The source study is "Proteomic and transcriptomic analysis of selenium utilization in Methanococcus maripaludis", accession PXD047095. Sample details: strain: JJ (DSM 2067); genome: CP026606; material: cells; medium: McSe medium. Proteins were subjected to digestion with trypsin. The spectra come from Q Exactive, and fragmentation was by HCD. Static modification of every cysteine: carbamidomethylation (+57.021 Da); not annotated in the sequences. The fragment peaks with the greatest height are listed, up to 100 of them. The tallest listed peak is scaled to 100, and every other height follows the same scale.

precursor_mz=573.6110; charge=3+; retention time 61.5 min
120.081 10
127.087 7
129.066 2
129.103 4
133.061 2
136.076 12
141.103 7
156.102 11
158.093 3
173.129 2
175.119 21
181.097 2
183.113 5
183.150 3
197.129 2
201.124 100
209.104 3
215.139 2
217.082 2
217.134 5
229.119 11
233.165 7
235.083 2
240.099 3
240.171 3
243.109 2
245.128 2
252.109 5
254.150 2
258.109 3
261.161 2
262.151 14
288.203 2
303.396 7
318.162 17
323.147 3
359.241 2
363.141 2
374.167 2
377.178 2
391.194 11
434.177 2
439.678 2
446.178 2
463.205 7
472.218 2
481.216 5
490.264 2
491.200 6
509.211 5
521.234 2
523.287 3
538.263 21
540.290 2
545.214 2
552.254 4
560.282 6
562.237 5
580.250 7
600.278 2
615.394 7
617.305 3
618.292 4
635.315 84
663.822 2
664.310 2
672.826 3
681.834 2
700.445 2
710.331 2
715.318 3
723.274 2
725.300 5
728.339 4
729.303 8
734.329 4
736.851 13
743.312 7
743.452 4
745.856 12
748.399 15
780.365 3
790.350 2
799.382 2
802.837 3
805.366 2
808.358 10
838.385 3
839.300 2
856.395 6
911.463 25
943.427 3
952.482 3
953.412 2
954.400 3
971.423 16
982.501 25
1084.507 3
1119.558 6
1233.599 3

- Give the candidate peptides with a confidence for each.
  DIEQNHAYLPFSER, firm, 98%

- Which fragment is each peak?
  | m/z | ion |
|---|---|
| 120.081 | imm. F |
| 136.076 | imm. Y |
| 158.093 | y1-NH3+ |
| 175.119 | y1+ |
| 201.124 | a2+ |
| 209.104 | internal HA |
| 217.082 | internal SE |
| 217.134 | internal PF-CO |
| 229.119 | b2+ |
| 240.099 | internal EQ-H2O |
| 243.109 | internal QN |
| 245.128 | internal PF |
| 252.109 | internal NH |
| 258.109 | internal EQ |
| 318.162 | y5++ |
| 323.147 | internal NHA |
| 374.167 | y3-NH3+ |
| 391.194 | y3+ |
| 509.211 | internal EQNH |
| 521.234 | y4-NH3+ |
| 538.263 | y4+ |
| 560.282 | y9++ |
| 617.305 | y10++ |
| 618.292 | y5-NH3+ |
| 635.315 | y5+ |
| 672.826 | y11-NH3++ |
| 736.851 | y12-H2O++ |
| 745.856 | y12++ |
| 748.399 | y6+ |
| 780.365 | a7+ |
| 790.350 | b7-H2O+ |
| 808.358 | b7+ |
| 911.463 | y7+ |
| 943.427 | a8+ |
| 953.412 | b8-H2O+ |
| 954.400 | b8-NH3+ |
| 971.423 | b8+ |
| 982.501 | y8+ |
| 1084.507 | b9+ |
| 1119.558 | y9+ |
| 1233.599 | y10+ |